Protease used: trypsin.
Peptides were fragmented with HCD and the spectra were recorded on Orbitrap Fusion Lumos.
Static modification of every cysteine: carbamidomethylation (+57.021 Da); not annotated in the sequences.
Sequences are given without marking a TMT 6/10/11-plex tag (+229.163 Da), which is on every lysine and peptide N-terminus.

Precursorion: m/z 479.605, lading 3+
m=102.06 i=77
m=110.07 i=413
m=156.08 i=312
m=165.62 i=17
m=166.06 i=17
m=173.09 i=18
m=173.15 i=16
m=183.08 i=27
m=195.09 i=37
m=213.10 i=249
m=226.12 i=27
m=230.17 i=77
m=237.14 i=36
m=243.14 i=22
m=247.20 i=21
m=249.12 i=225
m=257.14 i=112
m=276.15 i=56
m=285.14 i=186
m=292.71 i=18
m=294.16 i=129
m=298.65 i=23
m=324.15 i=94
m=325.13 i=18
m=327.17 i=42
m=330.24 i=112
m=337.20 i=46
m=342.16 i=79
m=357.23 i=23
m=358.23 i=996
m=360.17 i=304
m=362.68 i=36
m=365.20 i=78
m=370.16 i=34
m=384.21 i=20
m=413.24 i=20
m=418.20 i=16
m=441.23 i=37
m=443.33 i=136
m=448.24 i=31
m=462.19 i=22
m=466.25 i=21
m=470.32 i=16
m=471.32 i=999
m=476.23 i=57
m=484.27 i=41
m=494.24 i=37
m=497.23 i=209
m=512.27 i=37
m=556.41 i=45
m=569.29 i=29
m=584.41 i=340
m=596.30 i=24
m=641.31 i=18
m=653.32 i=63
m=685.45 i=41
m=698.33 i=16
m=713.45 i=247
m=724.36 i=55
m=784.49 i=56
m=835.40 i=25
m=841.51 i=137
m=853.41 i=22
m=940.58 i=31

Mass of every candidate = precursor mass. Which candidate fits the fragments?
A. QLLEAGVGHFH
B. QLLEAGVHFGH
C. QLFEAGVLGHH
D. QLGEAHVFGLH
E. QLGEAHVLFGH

Answer: B, QLLEAGVHFGH. Matched fragment ions of the b and y series: 17 for A, 19 for B, 3 for C, 3 for D and 5 for E.

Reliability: near certain
Peak assignments: b2 (471.32) | b1 (358.23) | H immonium (110.07) | b3 (584.41) | y1 (156.08) | y3 (360.17) | y2 (213.10) | b4 (713.45) | y4(2+) (249.12) | y4 (497.23) | y8(3+) (285.14) | b6 (841.51) | a2 (443.33) | internal GVH (294.16) | a1 (330.24) | y3-H2O (342.16) | internal AGVH (365.20) | tag ion (230.17) | E immonium (102.06) | y6 (653.32) | b5 (784.49) | y7 (724.36) | a3 (556.41) | y6(2+) (327.17) | a4 (685.45) | y2-H2O (195.09) | internal GVHF (441.23) | y7(2+) (362.68) | internal VH (237.14) | b7 (940.58) | y8-H2O (835.40) | y5 (596.30) | y5(2+) (298.65) | y8 (853.41) | internal LE (243.14) | internal VHF (384.21) | y8-H2O(2+) (418.20)